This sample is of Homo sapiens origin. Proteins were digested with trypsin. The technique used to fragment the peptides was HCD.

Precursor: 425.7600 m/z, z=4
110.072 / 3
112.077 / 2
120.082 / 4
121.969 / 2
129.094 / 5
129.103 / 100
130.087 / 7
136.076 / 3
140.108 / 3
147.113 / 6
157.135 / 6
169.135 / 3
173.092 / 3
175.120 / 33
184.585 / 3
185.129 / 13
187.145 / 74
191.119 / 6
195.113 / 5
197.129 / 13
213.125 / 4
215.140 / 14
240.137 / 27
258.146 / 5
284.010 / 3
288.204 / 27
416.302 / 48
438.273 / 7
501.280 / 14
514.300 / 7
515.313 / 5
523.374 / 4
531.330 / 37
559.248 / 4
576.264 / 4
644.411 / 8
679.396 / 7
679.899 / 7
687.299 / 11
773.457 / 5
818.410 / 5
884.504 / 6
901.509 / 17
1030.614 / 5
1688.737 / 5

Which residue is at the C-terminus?
That is arginine (R).

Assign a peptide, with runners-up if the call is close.
KTLAEKKQELDKLR
Assignment confidence: high

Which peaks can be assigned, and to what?
175.120 is y1, 288.204 is y2, 416.302 is y3, 531.330 is y4, 644.411 is y5, 773.457 is y6, 901.509 is y7, 515.313 is y8 2+, 679.396 is y11 2+, 514.300 is y4-NH3, 884.504 is y7-NH3, 213.125 is b2-NH3, 679.899 is y11 2+ M+1

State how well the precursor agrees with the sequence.
From the calculated m/z, 425.7571, an error of +6.9 ppm follows.

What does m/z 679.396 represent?
Ion y11 2+ is the peak at m/z 679.396: the last 11 residues (AEKKQELDKLR), charge 2+.

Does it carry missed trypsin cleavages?
4, C-terminal to K1, K6, K7 and K12.

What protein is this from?
Spindle assembly abnormal protein 6 homolog (SASS6, Q6UVJ0), residues 183 to 196.